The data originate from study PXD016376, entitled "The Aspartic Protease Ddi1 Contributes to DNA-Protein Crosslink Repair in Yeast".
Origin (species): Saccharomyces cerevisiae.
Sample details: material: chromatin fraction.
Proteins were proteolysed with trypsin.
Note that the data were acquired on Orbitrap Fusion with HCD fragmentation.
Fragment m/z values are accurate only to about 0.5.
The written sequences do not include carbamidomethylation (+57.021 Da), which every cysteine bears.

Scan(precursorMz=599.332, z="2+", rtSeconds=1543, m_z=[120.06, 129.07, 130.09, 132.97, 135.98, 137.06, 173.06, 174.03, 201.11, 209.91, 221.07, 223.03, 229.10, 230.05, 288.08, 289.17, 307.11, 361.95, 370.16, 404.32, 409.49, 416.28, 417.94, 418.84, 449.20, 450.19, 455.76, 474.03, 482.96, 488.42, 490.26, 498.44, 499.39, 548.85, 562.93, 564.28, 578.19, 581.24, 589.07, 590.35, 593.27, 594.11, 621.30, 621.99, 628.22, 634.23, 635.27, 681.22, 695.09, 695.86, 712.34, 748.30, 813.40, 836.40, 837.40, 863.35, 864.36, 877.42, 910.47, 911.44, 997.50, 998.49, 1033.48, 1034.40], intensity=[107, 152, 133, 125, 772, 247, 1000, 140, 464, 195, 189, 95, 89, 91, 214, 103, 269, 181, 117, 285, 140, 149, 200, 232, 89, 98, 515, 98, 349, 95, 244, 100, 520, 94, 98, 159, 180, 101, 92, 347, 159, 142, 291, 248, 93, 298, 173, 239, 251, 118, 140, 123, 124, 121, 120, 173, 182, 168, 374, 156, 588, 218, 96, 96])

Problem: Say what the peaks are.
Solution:
y4+ 370.16
y7+ +TQI 712.34
y8+ +T 813.40
y9+ +P 910.47
y9++ 455.76
y10+ +S 997.50
y10++ 499.39
y11++ +V 548.85
b2+ +TV 201.11
b3+ +S 288.08
a2+ 173.06
parent-H2O++ 590.35
y9+ M+1 911.44
y10+ M+1 998.49

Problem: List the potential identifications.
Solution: TVSPTTQISAGK(+8) (confidence 0.99)

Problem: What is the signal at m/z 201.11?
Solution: The m/z 201.11 peak is b2+, meaning the first 2 residues (TV), charge 1+.

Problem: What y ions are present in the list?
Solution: y4, y7, y8, y9, y10 and y11.